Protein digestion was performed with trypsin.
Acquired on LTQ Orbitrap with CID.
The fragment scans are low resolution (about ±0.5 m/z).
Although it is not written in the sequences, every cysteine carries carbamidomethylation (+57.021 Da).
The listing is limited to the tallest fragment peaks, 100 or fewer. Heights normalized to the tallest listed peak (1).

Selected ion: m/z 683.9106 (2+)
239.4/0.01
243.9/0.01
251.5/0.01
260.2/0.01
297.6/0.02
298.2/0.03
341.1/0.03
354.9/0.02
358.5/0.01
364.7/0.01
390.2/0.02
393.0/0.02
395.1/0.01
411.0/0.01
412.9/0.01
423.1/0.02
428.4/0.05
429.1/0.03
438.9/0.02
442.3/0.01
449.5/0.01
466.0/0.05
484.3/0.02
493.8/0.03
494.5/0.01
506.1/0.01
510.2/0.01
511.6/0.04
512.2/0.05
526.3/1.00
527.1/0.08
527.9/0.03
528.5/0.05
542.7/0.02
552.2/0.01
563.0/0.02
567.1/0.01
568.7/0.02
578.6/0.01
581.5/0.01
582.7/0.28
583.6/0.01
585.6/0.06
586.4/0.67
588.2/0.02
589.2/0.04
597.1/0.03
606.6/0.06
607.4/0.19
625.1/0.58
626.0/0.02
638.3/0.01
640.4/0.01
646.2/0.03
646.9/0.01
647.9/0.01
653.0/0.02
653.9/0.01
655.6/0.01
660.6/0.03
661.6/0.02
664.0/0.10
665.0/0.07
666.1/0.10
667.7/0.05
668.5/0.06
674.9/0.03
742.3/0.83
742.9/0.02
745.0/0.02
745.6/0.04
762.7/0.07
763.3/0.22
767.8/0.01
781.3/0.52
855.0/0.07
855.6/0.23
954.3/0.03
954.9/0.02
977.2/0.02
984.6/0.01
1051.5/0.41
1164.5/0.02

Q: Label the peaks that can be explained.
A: 390.2 y(3) +QSR, 586.4 y(5) +PV, 742.3 y(7) +GV, 855.6 y(8) +I, 428.4 y(8) 2+, 1051.5 y(10) +PV, 526.3 y(10) 2+, 582.7 y(11) 2+ +L, 512.2 b(5), 625.1 b(6) +I, 781.3 b(8) +GV, 298.2 b(3)-H2O, 607.4 b(6)-H2O, 763.3 b(8)-H2O, 674.9 precursor-H2O 2+, 626.0 b(6) 13C

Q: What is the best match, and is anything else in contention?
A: TTLPVIGVPVQSR [0.99]

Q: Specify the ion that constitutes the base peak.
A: m/z 526.3 = y(10) 2+; the last 10 residues (PVIGVPVQSR), charge 2+.

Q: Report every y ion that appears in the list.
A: y3, y5, y7, y8, y10 and y11.

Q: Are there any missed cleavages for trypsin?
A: None were missed.